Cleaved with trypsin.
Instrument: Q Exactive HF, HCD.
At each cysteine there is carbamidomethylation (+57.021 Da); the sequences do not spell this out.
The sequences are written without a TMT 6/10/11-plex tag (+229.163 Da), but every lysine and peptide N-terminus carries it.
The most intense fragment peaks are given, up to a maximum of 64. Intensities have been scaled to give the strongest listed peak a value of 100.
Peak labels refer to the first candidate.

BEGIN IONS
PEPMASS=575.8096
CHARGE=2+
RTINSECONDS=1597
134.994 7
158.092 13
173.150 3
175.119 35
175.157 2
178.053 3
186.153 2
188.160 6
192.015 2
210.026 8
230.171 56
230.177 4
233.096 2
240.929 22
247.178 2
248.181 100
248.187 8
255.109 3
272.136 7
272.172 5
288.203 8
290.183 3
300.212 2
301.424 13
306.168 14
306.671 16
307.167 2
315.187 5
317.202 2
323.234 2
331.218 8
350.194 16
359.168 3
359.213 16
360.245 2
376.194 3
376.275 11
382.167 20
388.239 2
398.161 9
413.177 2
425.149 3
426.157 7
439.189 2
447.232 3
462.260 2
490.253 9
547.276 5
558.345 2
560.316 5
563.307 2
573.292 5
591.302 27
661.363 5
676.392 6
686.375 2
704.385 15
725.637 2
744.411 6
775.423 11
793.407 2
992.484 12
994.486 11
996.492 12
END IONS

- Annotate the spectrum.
  intact tag = 230.171, y1 = 175.119, b3 = 591.302, b1 = 359.213, b4 = 704.385, y1-NH3 = 158.092, b5 = 775.423, b2 = 490.253, a1 = 331.218, y2-NH3 = 272.136, a4 = 676.392, y6 = 661.363, b3-H2O = 573.292, y5 = 560.316, y4 = 447.232, y3-NH3 = 359.168, y3 = 376.194, a3 = 563.307, a2 = 462.260, b4-H2O = 686.375

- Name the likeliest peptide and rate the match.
  1) EMTLASNR - firm

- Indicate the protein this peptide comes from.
  Vacuolar protein sorting-associated protein 37B (Vps37b, Q8R0J7), residues 46 to 53.

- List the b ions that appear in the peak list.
  b1, b2, b3, b4 and b5.

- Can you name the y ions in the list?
  y1, y3, y4, y5 and y6.